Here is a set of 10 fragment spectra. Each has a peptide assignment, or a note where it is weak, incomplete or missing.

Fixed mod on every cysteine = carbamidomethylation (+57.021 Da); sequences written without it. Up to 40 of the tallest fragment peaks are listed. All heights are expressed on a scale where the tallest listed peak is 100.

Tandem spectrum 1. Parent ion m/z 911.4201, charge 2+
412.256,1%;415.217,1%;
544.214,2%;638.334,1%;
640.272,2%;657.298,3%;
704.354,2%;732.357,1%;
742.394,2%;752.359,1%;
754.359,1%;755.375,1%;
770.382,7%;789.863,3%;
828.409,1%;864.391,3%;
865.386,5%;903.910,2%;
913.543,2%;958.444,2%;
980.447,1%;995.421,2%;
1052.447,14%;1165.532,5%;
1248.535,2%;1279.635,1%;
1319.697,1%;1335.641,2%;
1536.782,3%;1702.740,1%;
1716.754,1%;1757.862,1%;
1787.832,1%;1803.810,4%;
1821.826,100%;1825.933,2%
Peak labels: 704.354 -> y5; 864.391 -> y6; 995.421 -> y7; 1052.447 -> y8; 1165.532 -> y9; 1335.641 -> y11; 732.357 -> y12++; 789.863 -> y13++; 544.214 -> b5; 657.298 -> b6; 770.382 -> b7; 958.444 -> b9; 640.272 -> b6-NH3; 1821.826 -> parent; 412.256 -> int. QGLL
Call: GWDQGLLGMCEGEK[hydroxyisobutyryl]R
Certainty: favoured
Precursor neutral mass: 1820.826 Da

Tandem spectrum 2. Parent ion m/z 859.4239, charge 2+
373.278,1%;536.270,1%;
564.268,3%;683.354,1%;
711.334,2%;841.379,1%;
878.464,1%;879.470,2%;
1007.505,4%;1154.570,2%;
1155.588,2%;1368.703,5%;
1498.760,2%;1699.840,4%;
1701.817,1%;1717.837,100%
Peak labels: 373.278 -> y3; 878.464 -> y7; 1007.505 -> y8; 1154.570 -> y9; 1368.703 -> y10; 564.268 -> b4; 711.334 -> b5; 536.270 -> a4; 1717.837 -> parent
Call: YGEK[hydroxyisobutyryl]FEDENFILK
Certainty: uncertain
Precursor neutral mass: 1716.833 Da

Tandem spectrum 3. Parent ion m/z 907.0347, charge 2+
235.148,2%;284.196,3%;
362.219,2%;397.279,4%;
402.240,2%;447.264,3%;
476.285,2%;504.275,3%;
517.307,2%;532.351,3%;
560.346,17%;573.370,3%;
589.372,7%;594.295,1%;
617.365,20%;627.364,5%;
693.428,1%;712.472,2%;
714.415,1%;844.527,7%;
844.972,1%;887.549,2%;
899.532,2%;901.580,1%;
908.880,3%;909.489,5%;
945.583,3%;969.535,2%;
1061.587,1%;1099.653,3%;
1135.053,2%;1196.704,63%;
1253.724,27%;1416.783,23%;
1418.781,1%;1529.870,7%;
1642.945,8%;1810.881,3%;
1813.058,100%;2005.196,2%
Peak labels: 573.370 -> y5; 844.527 -> y7; 945.583 -> y8; 1099.653 -> y10; 1196.704 -> y11; 1253.724 -> y12; 627.364 -> y12++; 1416.783 -> y13; 1529.870 -> y14; 1642.945 -> y15; 284.196 -> b3; 397.279 -> b4; 560.346 -> b5; 617.365 -> b6; 714.415 -> b7; 969.535 -> b10; 532.351 -> a5; 589.372 -> a6; 1813.058 -> parent
Call: GILLYGPPGTGK[hydroxyisobutyryl]TLIAR
Certainty: probable
Mods: hydroxyisobutyrylation on K12
Error: +2.2 ppm
Share of listed intensity explained: 88%
Precursor neutral mass: 1812.055 Da

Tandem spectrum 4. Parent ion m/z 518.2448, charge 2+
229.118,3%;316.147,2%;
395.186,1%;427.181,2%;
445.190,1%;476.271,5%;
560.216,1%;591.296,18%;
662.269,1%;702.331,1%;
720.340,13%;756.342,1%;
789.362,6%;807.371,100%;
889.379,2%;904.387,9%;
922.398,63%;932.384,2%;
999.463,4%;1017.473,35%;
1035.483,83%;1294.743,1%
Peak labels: 476.271 -> y3; 591.296 -> y4; 720.340 -> y5; 807.371 -> y6; 922.398 -> y7; 229.118 -> b2; 316.147 -> b3; 445.190 -> b4; 560.216 -> b5; 889.379 -> b7; 702.331 -> y5-H2O; 789.362 -> y6-H2O; 395.186 -> y6-H2O++; 904.387 -> y7-H2O; 427.181 -> b4-H2O; 756.342 -> b6-H2O; 1035.483 -> parent
Call: LDSEDK[hydroxyisobutyryl]DK
Certainty: probable
Mods: hydroxyisobutyrylation on K6
Error: -1.7 ppm
Share of listed intensity explained: 88%
Precursor neutral mass: 1034.475 Da

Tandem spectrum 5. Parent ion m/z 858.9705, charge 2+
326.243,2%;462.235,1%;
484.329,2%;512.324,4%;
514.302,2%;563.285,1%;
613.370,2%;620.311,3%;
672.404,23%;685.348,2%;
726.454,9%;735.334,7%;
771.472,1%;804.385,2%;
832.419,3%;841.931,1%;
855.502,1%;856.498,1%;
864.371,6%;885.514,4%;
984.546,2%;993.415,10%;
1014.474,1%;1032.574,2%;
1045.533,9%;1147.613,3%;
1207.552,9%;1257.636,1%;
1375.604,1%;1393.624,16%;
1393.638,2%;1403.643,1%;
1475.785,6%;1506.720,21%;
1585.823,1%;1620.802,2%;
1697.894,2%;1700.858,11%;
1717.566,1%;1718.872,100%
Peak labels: 672.404 -> y6; 771.472 -> y7; 885.514 -> y8; 1032.574 -> y9; 1147.613 -> y10; 1475.785 -> y13; 685.348 -> b6; 832.419 -> b7; 1045.533 -> b9; 1585.823 -> y14-H2O; 563.285 -> b10-NH3++
Call: LQGGK[hydroxyisobutyryl]DFNVPLSISR
Certainty: uncertain
Precursor neutral mass: 1715.926 Da

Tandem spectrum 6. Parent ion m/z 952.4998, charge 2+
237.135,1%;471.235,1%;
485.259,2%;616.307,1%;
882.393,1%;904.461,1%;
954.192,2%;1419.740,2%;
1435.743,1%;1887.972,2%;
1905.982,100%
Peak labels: 882.393 -> y7; 1419.740 -> y11; 485.259 -> b4
Call: LEEIPLIK[hydroxyisobutyryl]SAYEEQR
Certainty: outside chance
Precursor neutral mass: 1902.985 Da

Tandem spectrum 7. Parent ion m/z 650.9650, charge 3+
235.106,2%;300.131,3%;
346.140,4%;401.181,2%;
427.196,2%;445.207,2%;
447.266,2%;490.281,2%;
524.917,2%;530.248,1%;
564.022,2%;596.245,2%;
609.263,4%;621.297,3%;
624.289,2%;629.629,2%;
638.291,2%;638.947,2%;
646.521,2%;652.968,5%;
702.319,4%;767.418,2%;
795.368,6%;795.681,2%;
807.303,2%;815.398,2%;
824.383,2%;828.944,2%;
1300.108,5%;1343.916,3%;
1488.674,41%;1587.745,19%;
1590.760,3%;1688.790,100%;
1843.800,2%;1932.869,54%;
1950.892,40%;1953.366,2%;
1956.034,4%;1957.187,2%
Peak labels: 609.263 -> y9++; 1488.674 -> y12; 1587.745 -> y13; 1688.790 -> y14; 621.297 -> b6; 346.140 -> b3-H2O; 445.207 -> b4-H2O; 235.106 -> a2; 1950.892 -> parent
Call: DFTVSALHGDM[Oxidation]DQK[hydroxyisobutyryl]ER
Certainty: outside chance
Precursor neutral mass: 1949.873 Da

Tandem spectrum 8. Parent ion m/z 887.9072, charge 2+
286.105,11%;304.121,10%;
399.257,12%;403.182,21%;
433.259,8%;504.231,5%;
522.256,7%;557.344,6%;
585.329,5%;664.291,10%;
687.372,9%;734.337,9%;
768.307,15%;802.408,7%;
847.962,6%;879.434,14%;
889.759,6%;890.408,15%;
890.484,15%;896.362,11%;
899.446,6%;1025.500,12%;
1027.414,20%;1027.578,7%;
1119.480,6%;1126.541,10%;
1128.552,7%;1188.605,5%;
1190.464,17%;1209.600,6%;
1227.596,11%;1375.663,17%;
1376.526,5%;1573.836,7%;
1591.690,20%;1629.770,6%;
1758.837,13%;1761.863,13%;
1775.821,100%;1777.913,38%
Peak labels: 768.307 -> y6; 896.362 -> y7; 1027.414 -> y8; 1190.464 -> y9; 1376.526 -> y10; 399.257 -> b3; 585.329 -> b4; 879.434 -> b6; 557.344 -> a4
Call: LAK[hydroxyisobutyryl]WYMQFDDDEK
Certainty: uncertain
Precursor neutral mass: 1773.800 Da

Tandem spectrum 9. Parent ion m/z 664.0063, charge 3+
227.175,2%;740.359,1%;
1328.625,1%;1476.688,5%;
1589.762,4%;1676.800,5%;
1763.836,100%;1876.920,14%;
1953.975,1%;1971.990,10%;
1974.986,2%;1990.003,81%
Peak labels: 1476.688 -> y12; 1589.762 -> y13; 1676.800 -> y14; 1763.836 -> y15; 1876.920 -> y16; 227.175 -> b2; 1990.003 -> parent
Call: IISSIEQK[hydroxyisobutyryl]EENKGGEDK
Certainty: outside chance
Other candidates: IISSIEQKEENK[hydroxyisobutyryl]GGEDK [outside chance]
The site of the modification is ambiguous.
Precursor neutral mass: 1988.997 Da

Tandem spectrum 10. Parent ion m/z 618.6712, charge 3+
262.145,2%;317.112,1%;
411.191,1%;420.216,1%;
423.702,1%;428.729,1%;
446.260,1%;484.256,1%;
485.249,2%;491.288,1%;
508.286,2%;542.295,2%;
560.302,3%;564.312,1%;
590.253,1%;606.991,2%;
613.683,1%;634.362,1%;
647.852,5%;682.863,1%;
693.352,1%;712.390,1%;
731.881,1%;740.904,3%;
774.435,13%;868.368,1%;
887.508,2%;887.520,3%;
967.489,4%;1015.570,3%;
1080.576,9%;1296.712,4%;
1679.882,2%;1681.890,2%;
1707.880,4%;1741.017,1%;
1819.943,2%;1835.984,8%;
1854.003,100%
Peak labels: 262.145 -> y2; 446.260 -> y4; 560.302 -> y5; 774.435 -> y6; 887.520 -> y7; 1015.570 -> y8; 508.286 -> y8++; 420.216 -> b8++; 967.489 -> b9; 1080.576 -> b10; 647.852 -> b11++; 1707.880 -> b15; 542.295 -> y5-H2O; 564.312 -> b6-NH3; 693.352 -> b7-NH3; 731.881 -> b13-NH3++; 1854.003 -> parent
Call: KLGGPQEEQIK[hydroxyisobutyryl]NAIDK
Certainty: uncertain
Precursor neutral mass: 1852.992 Da

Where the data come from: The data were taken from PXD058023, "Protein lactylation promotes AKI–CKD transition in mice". Sampled organism(s): Mus musculus. Proteins were subjected to digestion with trypsin. Spectra from timsTOF Pro. Peaks come from MaxQuant's processed lists, in which most multiply charged fragments are given as 1+.